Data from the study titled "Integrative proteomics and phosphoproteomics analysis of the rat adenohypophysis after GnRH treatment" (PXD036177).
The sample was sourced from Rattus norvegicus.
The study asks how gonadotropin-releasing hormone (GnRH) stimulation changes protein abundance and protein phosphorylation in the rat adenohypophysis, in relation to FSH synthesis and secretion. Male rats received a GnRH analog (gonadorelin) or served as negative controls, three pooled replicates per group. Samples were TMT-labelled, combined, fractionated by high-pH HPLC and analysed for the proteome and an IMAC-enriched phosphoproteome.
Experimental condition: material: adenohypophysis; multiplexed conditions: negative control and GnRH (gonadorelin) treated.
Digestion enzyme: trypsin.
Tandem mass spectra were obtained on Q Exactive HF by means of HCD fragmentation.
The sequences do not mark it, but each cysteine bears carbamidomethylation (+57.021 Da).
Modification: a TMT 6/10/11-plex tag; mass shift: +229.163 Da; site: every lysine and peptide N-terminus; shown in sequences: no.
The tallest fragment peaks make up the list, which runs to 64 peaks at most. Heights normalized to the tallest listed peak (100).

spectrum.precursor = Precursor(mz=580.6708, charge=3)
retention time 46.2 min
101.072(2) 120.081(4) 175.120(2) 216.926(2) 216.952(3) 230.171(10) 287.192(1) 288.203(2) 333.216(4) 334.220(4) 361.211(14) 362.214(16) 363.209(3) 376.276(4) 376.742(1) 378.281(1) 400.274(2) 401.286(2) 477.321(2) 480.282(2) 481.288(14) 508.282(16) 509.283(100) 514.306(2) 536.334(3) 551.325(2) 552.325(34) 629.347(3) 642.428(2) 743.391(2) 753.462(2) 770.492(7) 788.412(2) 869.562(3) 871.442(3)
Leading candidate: GLNDNQVQQLLLR
Estimated confidence: 0.90
Elemental formula: C72[13C]4H131N22[15N]O23
Monoisotopic mass: 1738.9893 Da
Precursor error: +0.7 ppm
Measured neutral mass: 1738.991 Da
Fragment assignments:
101.072: Imm-Q
175.120: y1
230.171: whole tag
287.192: b1
288.203: y2
400.274: b2
401.286: y3
629.347: b4
642.428: y5
743.391: b5
753.462: y6-NH3
770.492: y6
869.562: y7
871.442: b6